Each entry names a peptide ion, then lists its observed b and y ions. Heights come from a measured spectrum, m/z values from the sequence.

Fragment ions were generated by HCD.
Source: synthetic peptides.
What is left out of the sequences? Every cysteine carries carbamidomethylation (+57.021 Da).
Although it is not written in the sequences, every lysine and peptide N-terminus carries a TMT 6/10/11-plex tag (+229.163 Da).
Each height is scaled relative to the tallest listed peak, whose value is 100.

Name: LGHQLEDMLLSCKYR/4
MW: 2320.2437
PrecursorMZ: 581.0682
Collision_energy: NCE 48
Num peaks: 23
175.119 19 y_1
269.171 18 b_3²⁺
333.200 33 b_4²⁺
338.182 4 y_2
343.254 34 b_1
389.742 3 b_5²⁺
400.276 100 b_2
428.239 2 y_4²⁺
454.264 2 b_6²⁺
471.755 3 y_5²⁺
472.251 2 y_9³⁺
511.777 9 b_7²⁺
528.297 6 y_6²⁺
537.335 51 b_3
584.839 4 y_7²⁺
650.359 5 y_8²⁺
665.393 4 b_4
707.873 3 y_9²⁺
772.394 3 y_10²⁺
855.471 2 y_4
942.503 5 y_5
1055.587 4 y_6
1168.671 1 y_7

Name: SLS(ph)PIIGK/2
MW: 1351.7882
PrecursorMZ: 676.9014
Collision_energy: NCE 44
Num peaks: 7
317.202 100 b_1
376.276 66 y_1
430.286 36 b_2
433.297 95 y_2
546.381 62 y_3
659.465 11 y_4
756.518 48 y_5

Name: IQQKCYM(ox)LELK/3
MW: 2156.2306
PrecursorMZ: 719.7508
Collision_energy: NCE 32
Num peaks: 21
343.254 82 b_1
376.276 84 y_1
471.313 32 b_2
478.818 39 b_4²⁺
489.360 100 y_2
558.834 58 b_5²⁺
599.371 24 b_3
618.402 68 y_3
640.365 97 b_6²⁺
713.883 68 b_7²⁺
731.486 63 y_4
770.425 32 b_8²⁺
779.940 18 y_8²⁺
834.946 82 b_9²⁺
843.970 24 y_9²⁺
878.522 24 y_5
891.488 37 b_10²⁺
907.999 82 y_10²⁺
1041.585 16 y_6
1201.616 13 y_7
1781.969 8 b_10

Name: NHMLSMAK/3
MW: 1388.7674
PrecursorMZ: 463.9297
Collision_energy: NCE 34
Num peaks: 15
241.140 32 b_2²⁺
289.680 1 y_3²⁺
306.660 26 b_3²⁺
344.213 14 b_1
363.202 7 b_4²⁺
376.276 24 y_1
406.718 11 b_5²⁺
447.313 47 y_2
481.272 100 b_2
578.353 20 y_3
612.313 19 b_3
665.385 48 y_4
725.397 3 b_4
778.469 13 y_5
812.429 2 b_5

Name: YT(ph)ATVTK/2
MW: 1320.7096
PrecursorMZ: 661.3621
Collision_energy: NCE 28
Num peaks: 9
376.276 25 y_1
393.234 25 b_1
574.248 35 b_2
576.392 16 y_3
645.285 10 b_3
677.440 28 y_4
746.332 6 b_4
748.477 100 y_5
845.401 5 b_5

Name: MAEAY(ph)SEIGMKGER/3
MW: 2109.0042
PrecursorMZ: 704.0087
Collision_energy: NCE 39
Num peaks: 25
175.119 100 y_1
304.162 9 y_2
359.724 15 y_4²⁺
425.244 15 y_5²⁺
432.248 36 b_2
453.755 58 y_6²⁺
510.297 90 y_7²⁺
561.290 55 b_3
574.818 8 y_8²⁺
618.334 11 y_9²⁺
632.328 54 b_4
718.441 6 y_4
739.849 6 y_10²⁺
775.368 24 y_11²⁺
839.889 3 y_12²⁺
875.408 39 y_13²⁺
903.932 4 b_12²⁺
906.503 18 y_6
962.389 13 b_6
968.453 29 b_13²⁺
1019.587 8 y_7
1091.432 27 b_7
1204.516 6 b_8
1235.661 6 y_9
1261.537 4 b_9

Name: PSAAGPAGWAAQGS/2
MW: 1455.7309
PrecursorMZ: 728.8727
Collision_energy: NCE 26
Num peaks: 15
106.050 6 y_1
163.071 2 y_2
291.130 46 y_3
362.167 30 y_4
414.255 6 b_2
433.204 17 y_5
485.292 11 b_3
556.329 34 b_4
613.351 25 b_5
781.441 51 b_7
838.462 100 b_8
844.395 5 y_9
1024.541 59 b_9
1095.578 57 b_10
1166.616 52 b_11

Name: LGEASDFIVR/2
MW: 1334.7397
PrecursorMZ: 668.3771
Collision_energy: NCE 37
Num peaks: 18
175.119 72 y_1
274.187 8 y_2
343.254 22 b_1
387.271 5 y_3
400.276 9 b_2
529.318 25 b_3
534.340 91 y_4
600.355 11 b_4
649.367 3 y_5
687.387 7 b_5
736.399 4 y_6
802.414 100 b_6
807.436 16 y_7
936.479 3 y_8
949.483 41 b_7
993.500 28 y_9
1062.567 14 b_8
1161.635 10 b_9

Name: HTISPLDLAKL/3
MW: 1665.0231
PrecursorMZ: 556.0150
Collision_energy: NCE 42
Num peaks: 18
132.102 4 y_1
184.118 2 b_1²⁺
234.642 11 b_2²⁺
291.184 2 b_3²⁺
334.700 29 b_4²⁺
367.229 66 b_1
383.226 23 b_5²⁺
468.277 100 b_2
489.360 94 y_2
497.282 14 b_7²⁺
560.397 98 y_3
581.361 50 b_3
668.393 82 b_4
673.481 37 y_4
788.508 52 y_5
901.592 14 y_6
993.557 23 b_7
998.645 5 y_7

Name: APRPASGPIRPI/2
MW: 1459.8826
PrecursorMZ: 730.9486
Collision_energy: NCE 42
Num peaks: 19
229.155 76 y_2
301.207 100 b_1
385.256 10 y_3
398.260 6 b_2
433.756 11 b_7²⁺
482.282 27 b_8²⁺
538.824 16 b_9²⁺
554.361 18 b_3
580.849 30 y_11²⁺
595.393 7 y_5
616.875 61 b_10²⁺
652.414 14 y_6
665.401 14 b_11²⁺
739.446 10 y_7
810.483 9 y_8
866.505 11 b_7
907.536 65 y_9
1076.641 20 b_9
1160.690 6 y_11

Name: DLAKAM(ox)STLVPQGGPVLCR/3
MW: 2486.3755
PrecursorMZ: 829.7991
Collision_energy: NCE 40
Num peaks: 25
175.119 28 y_1
322.681 2 y_5²⁺
335.150 8 y_2
345.197 40 b_1
443.792 19 b_4²⁺
448.234 6 y_3
458.281 17 b_2
479.310 24 b_5²⁺
492.258 8 y_9²⁺
529.318 17 b_3
552.828 6 b_6²⁺
596.344 9 b_7²⁺
644.355 9 y_5
646.868 25 b_8²⁺
701.376 8 y_6
703.410 15 b_9²⁺
752.944 12 b_10²⁺
758.398 28 y_7
922.521 1 b_14²⁺
957.613 4 b_5
983.509 100 y_9
1082.578 12 y_10
1195.662 9 y_11
1296.709 8 y_12
1383.741 6 y_13

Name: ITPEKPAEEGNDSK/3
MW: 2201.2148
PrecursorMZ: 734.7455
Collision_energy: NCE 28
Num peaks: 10
343.254 67 b_1
444.302 33 b_2
463.308 100 y_2
514.331 67 b_5²⁺
662.897 67 b_8²⁺
727.419 67 b_9²⁺
766.920 33 y_10²⁺
870.464 67 b_12²⁺
879.967 67 y_12²⁺
930.491 67 y_13²⁺